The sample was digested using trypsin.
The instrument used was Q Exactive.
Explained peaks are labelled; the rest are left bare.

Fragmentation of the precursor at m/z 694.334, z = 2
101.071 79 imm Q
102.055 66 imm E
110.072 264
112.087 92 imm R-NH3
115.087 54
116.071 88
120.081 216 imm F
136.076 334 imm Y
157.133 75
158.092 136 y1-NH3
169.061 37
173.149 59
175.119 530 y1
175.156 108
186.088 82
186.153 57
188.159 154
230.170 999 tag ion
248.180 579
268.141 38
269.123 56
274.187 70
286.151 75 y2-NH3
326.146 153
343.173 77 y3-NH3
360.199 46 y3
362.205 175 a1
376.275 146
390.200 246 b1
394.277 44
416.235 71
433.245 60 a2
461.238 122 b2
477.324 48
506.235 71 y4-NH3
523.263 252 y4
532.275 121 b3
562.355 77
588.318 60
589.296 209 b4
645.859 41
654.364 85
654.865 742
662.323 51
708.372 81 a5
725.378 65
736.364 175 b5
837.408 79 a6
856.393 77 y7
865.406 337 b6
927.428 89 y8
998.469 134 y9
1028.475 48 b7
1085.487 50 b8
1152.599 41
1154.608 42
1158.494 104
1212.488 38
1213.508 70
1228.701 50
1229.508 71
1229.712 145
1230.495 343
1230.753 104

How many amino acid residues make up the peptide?
Length: 10 residues.

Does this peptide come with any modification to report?
Yes, this peptide has a TMT 6/10/11-plex tag on the N-terminus and carbamidomethylation on C1.

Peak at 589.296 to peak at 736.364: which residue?
Measured gap 147.068 versus residue mass 147.068: a match to phenylalanine (F).

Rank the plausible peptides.
[TMT6plex]-C[Carbamidomethyl]AAGFEYGQR (99%)

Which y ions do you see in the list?
y1, y3, y4, y7, y8 and y9.

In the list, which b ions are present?
b1, b2, b3, b4, b5, b6, b7 and b8.

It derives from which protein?
Complement factor H (CFH, Q28085), residues 237 to 246.

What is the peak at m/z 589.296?
The annotation at m/z 589.296 is b4, which stands for the first 4 residues (CAAG), charge 1+.